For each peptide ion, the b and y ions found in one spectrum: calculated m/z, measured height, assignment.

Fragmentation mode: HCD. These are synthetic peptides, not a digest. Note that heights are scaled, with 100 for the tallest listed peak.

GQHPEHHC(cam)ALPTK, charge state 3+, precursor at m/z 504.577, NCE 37
147.113 48 y1
186.087 16 b2
248.160 27 y2
275.124 8 b5^2
323.146 40 b3
345.213 100 y3
412.183 11 b7^2
413.716 22 y7^2
458.297 10 y4
492.199 29 b8^2
527.717 53 b9^2
529.334 10 y5
546.766 4 y9^2
549.242 8 b5
584.259 19 b10^2
595.293 35 y10^2
663.822 4 y11^2
686.300 16 b6
689.365 25 y6
823.359 6 b7
826.424 16 y7
963.483 7 y8
1054.427 3 b9
1092.526 2 y9
1167.511 2 b10
1189.578 3 y10

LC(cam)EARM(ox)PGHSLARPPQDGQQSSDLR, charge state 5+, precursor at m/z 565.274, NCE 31
175.119 12 y1
245.635 2 y4^2
274.122 10 b2
288.203 100 y2
289.151 3 y5^2
356.829 2 b9^3
403.165 2 b3
403.230 24 y3
490.262 48 y4
503.233 2 y9^2
534.739 11 b9^2
577.294 65 y5
606.635 9 b16^3
630.303 3 b5
631.317 4 y17^3
644.977 19 b17^3
650.324 2 y18^3
663.984 47 b18^3
664.315 39 y12^2
670.316 42 b12^2
705.353 13 y6
706.670 51 b19^3
742.366 2 y13^2
748.366 8 b13^2
749.357 10 b20^3
777.338 2 b6
777.885 6 y14^2
834.427 6 y15^2
850.414 3 y23^3
877.943 11 y16^2
890.433 7 y8
909.449 3 b16^2
931.412 4 b8
966.962 2 b17^2
995.473 4 b18^2
1059.502 2 b19^2

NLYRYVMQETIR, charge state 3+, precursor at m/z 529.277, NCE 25
175.119 3 y1
228.134 11 b2
288.203 2 y2
323.680 2 y5^2
355.685 2 b5^2
389.200 4 y6^2
389.251 8 y3
405.219 3 b6^2
470.739 1 b7^2
518.293 17 y4
534.768 1 b8^2
547.299 1 b4
598.316 5 y9^2
646.352 24 y5
679.848 100 y10^2
710.362 5 b5
736.390 7 y11^2
777.392 17 y6
809.430 14 b6
940.471 5 b7

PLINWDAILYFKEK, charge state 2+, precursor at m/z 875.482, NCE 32
147.113 4 y1
211.144 100 b2
276.155 9 y2
324.228 19 b3
404.250 16 y3
438.271 18 b4
551.319 26 y4
624.350 7 b5
656.850 3 y10^2
713.872 5 y11^2
714.382 29 y5
739.377 8 b6
770.414 7 y12^2
802.430 2 b13^2
810.414 6 b7
826.956 2 y13^2
827.466 25 y6
923.499 8 b8
940.550 10 y7
1011.587 20 y8
1036.583 4 b9
1126.614 30 y9
1199.646 2 b10
1312.694 23 y10
1426.737 32 y11
1539.821 17 y12
1652.905 2 y13

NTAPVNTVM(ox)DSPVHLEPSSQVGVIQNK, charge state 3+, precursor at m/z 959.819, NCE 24
216.098 100 b2
261.156 4 y2
287.135 27 b3
384.188 2 b4
389.214 6 y3
483.256 4 b5
502.298 8 y4
578.820 6 y11^2
597.299 4 b6
658.388 8 y6
768.412 6 y14^2
861.412 2 b16^2
866.473 8 y16^2
909.989 8 y17^2
967.503 4 y18^2
1041.020 12 y19^2
1090.554 10 y20^2
1141.078 10 y21^2
1156.632 25 y11
1198.100 21 y22^2
1247.634 4 y23^2
1285.675 8 y12
1296.160 75 y24^2
1331.679 8 y25^2
1398.759 4 y13
1818.971 2 y17

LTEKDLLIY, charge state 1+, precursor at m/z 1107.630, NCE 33
215.139 5 b2
295.165 2 y2
344.182 6 b3
472.277 16 b4
587.304 85 b5
700.388 100 b6
764.455 6 y6
813.472 93 b7
893.498 1 y7
926.556 37 b8

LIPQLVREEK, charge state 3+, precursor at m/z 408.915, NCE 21
227.175 7 b2
499.785 100 y8^2
773.452 2 y6

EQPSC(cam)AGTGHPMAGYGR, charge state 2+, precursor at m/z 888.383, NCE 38
175.119 4 y1
232.140 4 y2
258.108 6 b2
452.225 17 y4
523.262 11 y5
552.256 4 y11^2
654.303 5 y6
667.790 9 y13^2
751.356 100 y7
759.832 16 y15^2
888.414 40 y8
945.436 29 y9
1046.484 14 y10
1103.505 30 y11
1174.542 25 y12
1334.573 6 y13
1421.605 5 y14
1518.658 12 y15

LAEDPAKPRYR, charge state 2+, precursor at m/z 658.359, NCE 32
175.119 3 y1
185.128 2 b2
429.198 2 b4
444.264 100 y7^2
501.778 7 y8^2
566.299 1 y9^2
591.336 3 y4
601.817 2 y10^2
887.521 3 y7

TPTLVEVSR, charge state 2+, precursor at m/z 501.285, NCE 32
175.119 7 y1
199.108 37 b2
262.151 6 y2
300.155 11 b3
361.219 14 y3
402.235 2 y7^2
413.239 7 b4
450.761 53 y8^2
490.262 49 y4
512.308 2 b5
589.330 100 y5
702.414 69 y6
803.462 94 y7
900.515 12 y8

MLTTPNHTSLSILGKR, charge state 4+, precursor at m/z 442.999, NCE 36
175.119 51 y1
237.163 14 y4^2
245.132 21 b2
293.705 3 y5^2
303.214 4 y2
346.180 3 b3
360.235 98 y3
441.589 7 y12^3
473.319 100 y4
556.333 21 y10^2
586.404 25 y5
613.354 12 y11^2
661.881 27 y12^2
673.436 59 y6
712.404 3 y13^2
786.520 22 y7
873.552 55 y8
974.599 54 y9
1111.658 14 y10
1225.701 7 y11